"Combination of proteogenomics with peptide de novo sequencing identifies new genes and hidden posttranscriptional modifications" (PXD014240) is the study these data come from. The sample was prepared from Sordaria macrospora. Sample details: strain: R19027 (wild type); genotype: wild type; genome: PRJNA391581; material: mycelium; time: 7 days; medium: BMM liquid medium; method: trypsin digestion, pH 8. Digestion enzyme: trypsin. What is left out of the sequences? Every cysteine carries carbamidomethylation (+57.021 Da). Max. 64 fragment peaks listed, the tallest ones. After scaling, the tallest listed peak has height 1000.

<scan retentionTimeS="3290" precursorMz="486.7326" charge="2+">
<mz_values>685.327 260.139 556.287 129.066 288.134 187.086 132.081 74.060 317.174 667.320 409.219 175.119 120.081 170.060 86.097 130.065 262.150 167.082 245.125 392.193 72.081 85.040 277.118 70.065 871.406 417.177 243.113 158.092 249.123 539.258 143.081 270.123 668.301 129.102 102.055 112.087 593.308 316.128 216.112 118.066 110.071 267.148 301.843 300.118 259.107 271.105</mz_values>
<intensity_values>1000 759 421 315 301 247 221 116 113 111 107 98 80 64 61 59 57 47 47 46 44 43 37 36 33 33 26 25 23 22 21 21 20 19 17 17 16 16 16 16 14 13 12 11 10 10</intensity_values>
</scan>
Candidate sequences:
1) TWEFFSR 0.99
Mods: none; Error: +0.5 ppm; Share of listed intensity explained: 71%; Bonds covered: 6 of 6; Protein match: feruloyl esterase (SMACR_04544, A0A8S8ZPB0); Taxon: Sordaria macrospora; Neutral mass: 971.451 Da; Peptide ends: one end was not made by the enzyme; Order taken from the database: none
Ion assignments: y1+ = 175.12, y2+ = 262.15, y3+ = 409.22, y4+ = 556.29, y5+ = 685.33, y6+ = 871.41, b2+ = 288.13, b3+ = 417.18, y1-NH3+ = 158.09, y2-NH3+ = 245.13, y3-NH3+ = 392.19, y4-NH3+ = 539.26, y5-H2O+ = 667.32, y5-NH3+ = 668.30, b2-H2O+ = 270.12, a1+ = 74.06, a2+ = 260.14, int(EF-CO) = 249.12, int(EF-H2O) = 259.11, int(EF) = 277.12, int(WE) = 316.13, imm E = 102.06, imm R-NH3 = 112.09, imm F = 120.08